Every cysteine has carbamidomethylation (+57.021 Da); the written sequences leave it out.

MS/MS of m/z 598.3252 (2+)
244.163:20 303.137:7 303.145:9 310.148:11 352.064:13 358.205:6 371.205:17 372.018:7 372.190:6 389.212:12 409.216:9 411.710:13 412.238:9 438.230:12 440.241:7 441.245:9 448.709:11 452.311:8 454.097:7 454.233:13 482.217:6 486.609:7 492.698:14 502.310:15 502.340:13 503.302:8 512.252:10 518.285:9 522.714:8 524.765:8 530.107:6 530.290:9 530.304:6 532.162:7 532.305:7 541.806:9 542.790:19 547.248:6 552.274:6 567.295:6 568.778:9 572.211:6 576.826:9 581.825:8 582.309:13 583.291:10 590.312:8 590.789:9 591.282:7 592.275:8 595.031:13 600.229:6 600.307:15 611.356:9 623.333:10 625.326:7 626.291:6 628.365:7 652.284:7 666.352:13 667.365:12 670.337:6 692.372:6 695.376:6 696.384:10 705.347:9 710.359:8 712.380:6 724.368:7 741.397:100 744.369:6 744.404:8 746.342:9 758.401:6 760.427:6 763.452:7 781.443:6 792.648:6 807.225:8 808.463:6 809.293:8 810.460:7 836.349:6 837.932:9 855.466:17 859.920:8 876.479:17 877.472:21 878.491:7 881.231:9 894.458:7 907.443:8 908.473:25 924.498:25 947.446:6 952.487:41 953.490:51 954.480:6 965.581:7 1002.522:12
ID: YRPIPNPNPK (confidence 98%)
Molecular formula: C55H86N16O14
Precursor mass error: -12.6 ppm
Bonds covered: 5 of 9
Measured neutral mass: 1194.636 Da
Specificity: one end was not made by the enzyme
Annotation:
244.16  y2
358.21  y3
666.35  y6
876.48  y8
530.30  b4
741.40  b6
371.21  b6++
952.49  b8
438.23  y4-NH3
552.27  y5-NH3
303.15  b2-NH3
724.37  b6-NH3
502.31  a4
924.50  a8

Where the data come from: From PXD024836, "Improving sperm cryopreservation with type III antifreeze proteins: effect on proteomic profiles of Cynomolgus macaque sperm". Recorded for this sample: organism: Macaca fascicularis; material: sperm. The protease here was trypsin. Spectrometer: timsTOF Pro.